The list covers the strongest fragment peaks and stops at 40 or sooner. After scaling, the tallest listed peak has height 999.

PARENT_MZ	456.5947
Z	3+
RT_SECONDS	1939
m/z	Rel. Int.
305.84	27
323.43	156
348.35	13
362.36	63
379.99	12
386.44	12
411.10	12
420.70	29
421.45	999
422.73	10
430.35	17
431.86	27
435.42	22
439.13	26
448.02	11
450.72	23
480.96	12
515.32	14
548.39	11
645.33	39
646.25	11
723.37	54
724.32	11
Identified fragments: 645.33 = y4; 323.43 = y4++; 305.84 = b3++ +(tmt)-QHD; 723.37 = b4 +L; 362.36 = b4++; 439.13 = b6++ +PG; 450.72 = precursor-H2O+++; 646.25 = y4 iso1; 724.32 = b4 iso1
Assignment: (tmt)-QHDLPGDK(tmt)
Reliability: likely, 80%

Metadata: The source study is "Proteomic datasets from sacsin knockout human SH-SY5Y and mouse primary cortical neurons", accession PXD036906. Sample species: Mus musculus. Enzymatic digestion was performed using trypsin. Which fragmentation method? CID. Fragment m/z values are accurate only to about 0.5.